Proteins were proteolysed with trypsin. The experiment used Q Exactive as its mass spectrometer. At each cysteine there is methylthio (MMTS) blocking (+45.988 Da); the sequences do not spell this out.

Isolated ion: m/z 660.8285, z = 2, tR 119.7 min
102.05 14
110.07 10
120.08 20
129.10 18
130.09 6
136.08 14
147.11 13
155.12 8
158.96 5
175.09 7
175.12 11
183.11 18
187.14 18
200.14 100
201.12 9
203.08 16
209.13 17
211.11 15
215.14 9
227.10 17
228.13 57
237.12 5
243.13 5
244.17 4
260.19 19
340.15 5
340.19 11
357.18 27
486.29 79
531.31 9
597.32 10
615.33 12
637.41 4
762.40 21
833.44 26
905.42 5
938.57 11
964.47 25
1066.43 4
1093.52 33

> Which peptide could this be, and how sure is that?
- NLEMAFEPEIK - 99%

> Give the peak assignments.
mz,ion
102.05,Imm-E
120.08,Imm-F
129.10,y1-H2O
130.09,y1-NH3
147.11,y1
175.09,internal MA-CO
200.14,a2
203.08,internal MA
211.11,b2-NH3
215.14,internal LE-CO
227.10,internal EP
228.13,b2
243.13,internal LE
260.19,y2
340.15,b3-NH3
340.19,internal PEI
357.18,b3
486.29,y4
597.32,y5-H2O
615.33,y5
762.40,y6
833.44,y7
964.47,y8
1093.52,y9

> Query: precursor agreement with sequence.
The theoretical value, m/z 660.8288, yields a relative error of -0.5 ppm.

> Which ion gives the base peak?
It is a2 at m/z 200.14: the first 2 residues (NL), charge 1+, minus CO.

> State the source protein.
Dolichyl-diphosphooligosaccharide--protein glycosyltransferase subunit SWP1 (SWP1, Q02795), residues 91 to 101.